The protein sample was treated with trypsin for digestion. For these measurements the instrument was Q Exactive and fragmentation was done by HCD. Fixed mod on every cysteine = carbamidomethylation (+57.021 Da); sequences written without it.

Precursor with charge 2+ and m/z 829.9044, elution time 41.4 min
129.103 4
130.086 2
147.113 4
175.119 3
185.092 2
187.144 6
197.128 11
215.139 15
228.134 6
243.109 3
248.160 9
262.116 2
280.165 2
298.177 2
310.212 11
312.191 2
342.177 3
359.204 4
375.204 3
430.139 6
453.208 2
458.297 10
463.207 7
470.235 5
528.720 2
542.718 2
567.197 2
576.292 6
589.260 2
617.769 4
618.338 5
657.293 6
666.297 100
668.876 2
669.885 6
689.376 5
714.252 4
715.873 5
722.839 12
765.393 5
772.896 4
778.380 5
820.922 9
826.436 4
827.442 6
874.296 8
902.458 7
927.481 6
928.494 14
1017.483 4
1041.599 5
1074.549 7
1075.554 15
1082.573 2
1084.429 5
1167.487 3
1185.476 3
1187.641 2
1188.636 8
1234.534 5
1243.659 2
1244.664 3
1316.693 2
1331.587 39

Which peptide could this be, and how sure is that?
LTIPGCDHFCPLTK (confidence 99%)

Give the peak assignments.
{"129.103": "y1-H2O+", "130.086": "y1-NH3+", "147.113": "y1+", "187.144": "a2+", "197.128": "b2-H2O+", "215.139": "b2+", "248.160": "y2+", "310.212": "b3-H2O+", "312.191": "int TIP", "430.139": "int PGCD", "458.297": "y4+", "567.197": "int PGCDH", "589.260": "y9++", "617.769": "y10++", "657.293": "y11-H2O++", "666.297": "y11++", "722.839": "y12++", "765.393": "y6+", "902.458": "y7+", "1017.483": "y8+", "1234.534": "y10+", "1331.587": "y11+"}
Probable co-eluting peptide: LNNQLFTHIICQR (2+, m/z 828.94): y1+ 175.119, b2+ 228.134, b3+ 342.177, y3+ 463.207, b4+ 470.235, y4+ 576.292, y5+ 689.376, y6+ 826.436, y7+ 927.481, y8+ 1074.549, y9+ 1187.641